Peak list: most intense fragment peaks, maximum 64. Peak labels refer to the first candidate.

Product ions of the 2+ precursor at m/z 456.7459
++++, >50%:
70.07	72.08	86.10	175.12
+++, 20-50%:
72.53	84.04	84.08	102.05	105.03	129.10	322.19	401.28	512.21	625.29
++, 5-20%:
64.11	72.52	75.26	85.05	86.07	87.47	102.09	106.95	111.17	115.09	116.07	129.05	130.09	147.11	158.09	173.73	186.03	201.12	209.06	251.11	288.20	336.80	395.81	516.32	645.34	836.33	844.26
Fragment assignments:
- 84.04: a1
- 86.10: imm. L/I
- 102.05: imm. E
- 158.09: y1-NH3
- 175.12: y1
- 251.11: b2-NH3
- 288.20: y2
- 401.28: y3
- 512.21: b4
- 516.32: y4
- 625.29: b5
- 645.34: y5
Rank 1: (-17.03)-QREDLLR (firm, 99%)
Mods: cyclisation to pyroglutamate on the N-terminus
Chemical formula: C38H65N13O13
Calculated monoisotopic mass: 911.4825 Da
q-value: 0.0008
Protein's organism: Nitrospira moscoviensis
Neutral mass: 911.477 Da

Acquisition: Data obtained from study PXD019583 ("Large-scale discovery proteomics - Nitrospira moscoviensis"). The sample derives from Nitrospira moscoviensis. The digesting enzyme was trypsin. What were the spectra measured on? Q Exactive.